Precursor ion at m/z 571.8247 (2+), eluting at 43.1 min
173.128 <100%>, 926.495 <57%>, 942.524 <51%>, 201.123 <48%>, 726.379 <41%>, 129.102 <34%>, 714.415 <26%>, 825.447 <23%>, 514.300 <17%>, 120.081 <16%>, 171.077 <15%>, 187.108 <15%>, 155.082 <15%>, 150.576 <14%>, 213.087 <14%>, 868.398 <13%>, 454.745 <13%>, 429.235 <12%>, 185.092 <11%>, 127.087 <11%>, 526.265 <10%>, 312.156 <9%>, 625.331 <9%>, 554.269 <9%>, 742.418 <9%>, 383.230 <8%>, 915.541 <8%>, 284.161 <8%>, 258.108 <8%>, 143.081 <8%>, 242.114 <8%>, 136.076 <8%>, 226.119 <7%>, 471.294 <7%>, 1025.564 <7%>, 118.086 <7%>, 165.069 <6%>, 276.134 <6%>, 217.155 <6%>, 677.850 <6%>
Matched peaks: y1 118.086; y2 217.155; y4 429.235; y9 942.524; b2 201.123; b7 714.415; b9 926.495; b10 1025.564; b3-H2O 284.161; b4-H2O 383.230; b9-H2O 2+ 454.745; a2 173.128; PD-CO internal 185.092; PD internal 213.087; QP internal 226.119; PDV internal 312.156
Shortlist:
#1 TVTVKGQPDVV 0.99
Mods: none; Formula: C50H87N13O17; Calculated mass: 1141.6343 Da; Bonds covered: 4 of 10; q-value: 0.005; Protein match: Acetyl-CoA acetyltransferase, mitochondrial (ACAT1, P24752); Measured neutral mass: 1141.635 Da; Residues the ladder does not order: T1-V2, T3-Q7, P8-D9

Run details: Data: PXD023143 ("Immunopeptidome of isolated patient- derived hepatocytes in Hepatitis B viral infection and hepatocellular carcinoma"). Species: Homo sapiens. The peptides were analyzed without enzymatic digestion. Note that the data were acquired on Orbitrap Fusion Lumos with HCD fragmentation.